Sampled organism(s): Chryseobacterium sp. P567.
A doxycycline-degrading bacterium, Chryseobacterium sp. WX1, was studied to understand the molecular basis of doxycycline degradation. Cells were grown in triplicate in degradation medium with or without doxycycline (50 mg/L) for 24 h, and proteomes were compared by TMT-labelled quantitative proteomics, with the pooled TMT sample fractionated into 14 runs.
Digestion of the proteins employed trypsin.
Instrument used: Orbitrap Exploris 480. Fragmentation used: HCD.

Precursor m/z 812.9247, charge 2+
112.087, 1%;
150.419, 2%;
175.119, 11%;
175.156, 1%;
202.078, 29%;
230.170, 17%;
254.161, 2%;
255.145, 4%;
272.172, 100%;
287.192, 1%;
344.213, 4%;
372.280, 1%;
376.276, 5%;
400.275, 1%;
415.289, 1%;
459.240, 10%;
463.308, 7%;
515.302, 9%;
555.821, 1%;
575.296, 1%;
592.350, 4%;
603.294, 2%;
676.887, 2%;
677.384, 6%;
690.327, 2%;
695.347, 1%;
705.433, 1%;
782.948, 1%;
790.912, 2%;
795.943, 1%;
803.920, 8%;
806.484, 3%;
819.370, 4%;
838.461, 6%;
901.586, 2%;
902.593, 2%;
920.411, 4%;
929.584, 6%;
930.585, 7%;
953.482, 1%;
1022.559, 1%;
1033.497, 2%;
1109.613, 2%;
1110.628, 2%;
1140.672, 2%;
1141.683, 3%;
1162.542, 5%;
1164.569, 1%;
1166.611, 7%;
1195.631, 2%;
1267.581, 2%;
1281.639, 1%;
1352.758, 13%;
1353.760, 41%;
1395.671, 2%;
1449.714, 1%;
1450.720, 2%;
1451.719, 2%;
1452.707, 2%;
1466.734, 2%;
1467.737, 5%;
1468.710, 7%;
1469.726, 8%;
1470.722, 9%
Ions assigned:
whole tag	230.170
b1	344.213
y1	376.276
b2	459.240
y2	463.308
y9-NH3^2+	575.296
y3	592.350
b4	603.294
b5	690.327
y4	705.433
prec-H2O^2+	803.920
y5	806.484
b6	819.370
b7	920.411
y7	1022.559
b8	1033.497
b9	1162.542
y9	1166.611
y10	1281.639
Likeliest peptide: [TMT6plex]-NDGSSETIESK[TMT6plex] (near certain, 99%)
PTMs: a TMT 6/10/11-plex tag on the N-terminus and a TMT 6/10/11-plex tag on K11
Molecular formula: C61[13C]8H115N15[15N]2O27
Calculated mass: 1623.8357 Da
Matched intensity: 22%
Bond coverage: 9 of 10
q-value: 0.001
Protein match: Dihydrolipoyl dehydrogenase (lpdA, A0AAD1DVD9)
Precursor neutral mass: 1623.835 Da
Order not fixed by the main ion series: G3-S4